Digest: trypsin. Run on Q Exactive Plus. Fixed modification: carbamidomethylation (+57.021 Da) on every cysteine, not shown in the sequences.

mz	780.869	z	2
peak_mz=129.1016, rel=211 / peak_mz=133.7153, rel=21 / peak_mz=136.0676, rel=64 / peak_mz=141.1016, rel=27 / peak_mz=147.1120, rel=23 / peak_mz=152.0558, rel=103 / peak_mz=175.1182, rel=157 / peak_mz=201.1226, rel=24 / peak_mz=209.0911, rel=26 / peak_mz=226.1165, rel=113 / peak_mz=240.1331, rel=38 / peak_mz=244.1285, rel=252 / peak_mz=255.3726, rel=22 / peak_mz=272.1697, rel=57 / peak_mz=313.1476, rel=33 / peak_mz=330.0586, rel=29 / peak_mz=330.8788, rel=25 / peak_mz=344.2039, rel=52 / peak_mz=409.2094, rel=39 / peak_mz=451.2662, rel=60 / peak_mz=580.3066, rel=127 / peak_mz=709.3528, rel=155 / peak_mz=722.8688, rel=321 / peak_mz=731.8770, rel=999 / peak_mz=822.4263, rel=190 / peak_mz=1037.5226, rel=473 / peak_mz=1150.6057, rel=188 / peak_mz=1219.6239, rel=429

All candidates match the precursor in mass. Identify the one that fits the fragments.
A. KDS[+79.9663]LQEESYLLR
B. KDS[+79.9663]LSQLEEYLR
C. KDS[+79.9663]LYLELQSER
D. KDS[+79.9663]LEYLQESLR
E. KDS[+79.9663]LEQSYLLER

Choice B, KDS[+79.9663]LSQLEEYLR. Counting the matched b and y ions gives 4 for A, 8 for B, 4 for C, 4 for D and 4 for E.

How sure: near certain
Fragment matches:
  175.1182 y1
  451.2662 y3
  580.3066 y4
  709.3528 y5
  822.4263 y6
  1037.5226 y8
  1150.6057 y9
  244.1285 b2
  1219.6239 y10-H3PO4
  226.1165 b2-H2O
  313.1476 b3-H3PO4
  731.8770 p-H3PO4 2+
  201.1226 internal LS